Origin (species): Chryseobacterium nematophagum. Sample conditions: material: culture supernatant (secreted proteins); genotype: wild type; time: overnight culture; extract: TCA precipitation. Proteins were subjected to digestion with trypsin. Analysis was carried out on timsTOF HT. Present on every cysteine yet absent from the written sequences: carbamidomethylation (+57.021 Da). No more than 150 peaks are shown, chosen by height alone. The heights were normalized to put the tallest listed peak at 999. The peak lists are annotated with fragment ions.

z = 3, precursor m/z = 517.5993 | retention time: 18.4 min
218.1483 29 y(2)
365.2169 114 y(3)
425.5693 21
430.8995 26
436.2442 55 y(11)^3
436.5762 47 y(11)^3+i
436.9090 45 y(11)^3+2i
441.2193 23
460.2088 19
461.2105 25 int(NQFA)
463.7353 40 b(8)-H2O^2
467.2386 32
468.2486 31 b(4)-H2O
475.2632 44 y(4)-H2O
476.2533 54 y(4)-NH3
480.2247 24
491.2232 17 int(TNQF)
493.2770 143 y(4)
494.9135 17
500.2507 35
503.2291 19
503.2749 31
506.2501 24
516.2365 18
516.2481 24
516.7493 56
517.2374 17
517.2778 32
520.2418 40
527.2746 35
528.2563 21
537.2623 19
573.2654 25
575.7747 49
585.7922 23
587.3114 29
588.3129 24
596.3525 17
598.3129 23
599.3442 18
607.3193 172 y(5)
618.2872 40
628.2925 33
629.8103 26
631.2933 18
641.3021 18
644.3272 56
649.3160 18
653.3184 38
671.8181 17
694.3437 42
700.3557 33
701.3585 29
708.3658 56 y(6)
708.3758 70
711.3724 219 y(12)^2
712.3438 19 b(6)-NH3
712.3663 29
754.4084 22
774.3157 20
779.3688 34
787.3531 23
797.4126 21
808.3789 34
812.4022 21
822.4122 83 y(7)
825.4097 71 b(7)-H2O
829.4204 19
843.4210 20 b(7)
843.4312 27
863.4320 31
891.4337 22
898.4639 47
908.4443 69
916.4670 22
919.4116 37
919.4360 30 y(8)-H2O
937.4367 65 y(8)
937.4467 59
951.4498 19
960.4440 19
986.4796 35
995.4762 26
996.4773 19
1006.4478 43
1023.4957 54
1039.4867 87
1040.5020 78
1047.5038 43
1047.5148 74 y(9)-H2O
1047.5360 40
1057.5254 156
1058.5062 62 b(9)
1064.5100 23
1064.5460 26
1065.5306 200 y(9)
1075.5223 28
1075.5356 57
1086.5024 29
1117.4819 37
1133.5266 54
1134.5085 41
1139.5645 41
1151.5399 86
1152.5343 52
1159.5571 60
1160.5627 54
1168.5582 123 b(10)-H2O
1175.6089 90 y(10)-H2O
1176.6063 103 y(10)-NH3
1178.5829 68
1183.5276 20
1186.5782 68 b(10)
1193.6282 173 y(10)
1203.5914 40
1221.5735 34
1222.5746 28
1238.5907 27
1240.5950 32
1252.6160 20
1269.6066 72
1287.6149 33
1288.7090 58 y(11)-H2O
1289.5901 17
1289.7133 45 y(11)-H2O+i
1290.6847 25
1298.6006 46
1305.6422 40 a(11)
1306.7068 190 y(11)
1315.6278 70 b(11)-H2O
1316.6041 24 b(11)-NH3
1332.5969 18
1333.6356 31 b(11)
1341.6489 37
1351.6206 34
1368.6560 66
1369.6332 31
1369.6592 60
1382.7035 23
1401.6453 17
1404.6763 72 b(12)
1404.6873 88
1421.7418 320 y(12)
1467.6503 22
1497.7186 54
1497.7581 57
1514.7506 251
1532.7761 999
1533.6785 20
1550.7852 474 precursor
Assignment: EDLKKDNTNQFAK (0.99)
PTMs: none | Monoisotopic mass: 1549.7736 Da | Error: +1.6 ppm | Backbone bonds with an ion: 12 of 12 | Neutral mass: 1549.776 Da